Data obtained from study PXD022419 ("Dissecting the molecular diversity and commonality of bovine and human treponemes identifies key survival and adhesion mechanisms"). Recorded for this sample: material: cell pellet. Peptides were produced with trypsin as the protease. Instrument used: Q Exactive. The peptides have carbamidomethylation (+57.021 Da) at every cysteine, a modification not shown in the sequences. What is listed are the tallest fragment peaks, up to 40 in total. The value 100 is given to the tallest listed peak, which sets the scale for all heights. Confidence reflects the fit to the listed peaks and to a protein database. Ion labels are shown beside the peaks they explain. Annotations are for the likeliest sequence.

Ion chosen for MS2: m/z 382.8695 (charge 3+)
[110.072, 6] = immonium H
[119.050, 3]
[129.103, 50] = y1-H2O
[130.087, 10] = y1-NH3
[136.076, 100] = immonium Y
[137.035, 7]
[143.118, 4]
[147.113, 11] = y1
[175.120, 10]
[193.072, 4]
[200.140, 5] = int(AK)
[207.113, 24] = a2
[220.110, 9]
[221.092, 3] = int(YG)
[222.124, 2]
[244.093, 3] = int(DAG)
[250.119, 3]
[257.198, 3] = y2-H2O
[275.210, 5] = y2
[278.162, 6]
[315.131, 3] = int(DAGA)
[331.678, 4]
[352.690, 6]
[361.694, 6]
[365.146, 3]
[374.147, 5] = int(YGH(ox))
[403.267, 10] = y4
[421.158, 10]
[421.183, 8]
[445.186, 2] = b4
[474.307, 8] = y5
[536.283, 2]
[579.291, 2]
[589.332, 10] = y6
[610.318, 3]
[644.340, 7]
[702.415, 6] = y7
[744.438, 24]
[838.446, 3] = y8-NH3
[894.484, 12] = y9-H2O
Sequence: AYGH(ox)IDAGAKK
Estimated probability: 0.70
Not ruled out: none
Observed mass: 1145.587 Da